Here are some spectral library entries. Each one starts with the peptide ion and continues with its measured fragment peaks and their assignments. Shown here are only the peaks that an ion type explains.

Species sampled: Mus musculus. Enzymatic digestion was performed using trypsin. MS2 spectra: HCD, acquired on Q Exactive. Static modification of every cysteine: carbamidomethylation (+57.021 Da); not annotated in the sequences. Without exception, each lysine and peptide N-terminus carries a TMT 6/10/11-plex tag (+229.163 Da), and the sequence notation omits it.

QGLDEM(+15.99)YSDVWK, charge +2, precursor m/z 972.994
230.170 : 100 "intact tag"
376.276 : 46 "y1+"
643.361 : 40 "b4+"
941.495 : 36 "precursor-CH4SO++ 13C"
562.355 : 28 "y2+"
358.229 : 28 "b1+"
940.993 : 28 "precursor-CH4SO++"
661.423 : 23 "y3+"
330.234 : 18 "a1+"
415.250 : 16 "b2+"
772.403 : 13 "b5+"
1220.563 : 12 "b9-CH4SO+"
528.335 : 11 "b3+"
500.339 : 9 "a3+"
136.076 : 9 "Imm-Y"
863.483 : 8 "y5+"
855.439 : 7 "b6-CH4SO+"
1238.629 : 6 "y8-CH4SO+"
744.411 : 5 "a5+"
776.451 : 5 "y4+"
Assignment confidence: 99%

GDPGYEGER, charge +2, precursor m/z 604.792
402.219 : 100 "b2+"
807.363 : 78 "y7+"
175.119 : 37 "y1+"
361.183 : 22 "y3+"
230.170 : 20 "intact tag"
556.293 : 14 "b4+"
136.076 : 12 "Imm-Y"
287.192 : 10 "b1+"
158.092 : 9 "y1-NH3+"
719.356 : 8 "b5+"
691.360 : 8 "a5+"
102.055 : 7 "Imm-E"
447.188 : 6 "PGYE internal"
848.397 : 5 "b6+"
789.352 : 4 "y7-H2O+"
344.157 : 4 "y3-NH3+"
112.087 : 4 "Imm-R-NH3"
187.071 : 4 "EG internal"
259.197 : 4 "a1+"
Assignment confidence: 99%

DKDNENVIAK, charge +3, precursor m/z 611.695
230.170 : 100 "intact tag"
587.808 : 69 "b6++"
376.275 : 67 "y1+"
409.244 : 61 "b3++"
447.312 : 59 "y2+"
560.396 : 39 "y3+"
530.787 : 19 "b5++"
637.343 : 19 "b7++"
345.196 : 13 "b1+"
466.264 : 11 "b4++"
579.295 : 10 "b6-NH3++"
659.464 : 9 "y4+"
606.019 : 9 "precursor-NH3+++"
Assignment confidence: 99%